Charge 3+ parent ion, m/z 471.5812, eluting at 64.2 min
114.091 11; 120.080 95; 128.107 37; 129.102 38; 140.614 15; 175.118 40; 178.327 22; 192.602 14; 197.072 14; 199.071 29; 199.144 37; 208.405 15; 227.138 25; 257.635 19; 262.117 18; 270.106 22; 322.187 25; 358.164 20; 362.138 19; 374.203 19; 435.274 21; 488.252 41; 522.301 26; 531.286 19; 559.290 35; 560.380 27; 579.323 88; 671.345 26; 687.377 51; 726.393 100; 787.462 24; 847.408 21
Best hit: (+42.01)-ALFNAQFGSIFR
Confidence: fairly high
Next best: -
PTMs: acetylation on the N-terminus
Formula: C67H97N17O17
Precursor error: -2.2 ppm
Explained intensity: 56%
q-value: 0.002
Protein match: 5'-nucleotidase domain-containing protein 2 (NT5DC2, Q9H857)
Protein's organism: Homo sapiens
Stretches of unproven order: A1-L2
Peak annotations: 726.39 = y6; 120.08 = immonium F; 579.32 = y5; 488.25 = b4; 175.12 = y1; 199.14 = a2; 559.29 = b5; 522.30 = y4; 322.19 = y2; 227.14 = b2; 435.27 = y3; 374.20 = b3; 262.12 = int. FN

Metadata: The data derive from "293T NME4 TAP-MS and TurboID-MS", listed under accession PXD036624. The sample under study is from Homo sapiens. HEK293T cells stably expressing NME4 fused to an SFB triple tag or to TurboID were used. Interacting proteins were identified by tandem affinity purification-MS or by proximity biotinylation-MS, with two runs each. Recorded for this sample: strain: HEK293T; material: cells; treatment: bait: NME4. Digestion enzyme: trypsin. Tandem mass spectra were obtained on Q Exactive HF by means of HCD fragmentation.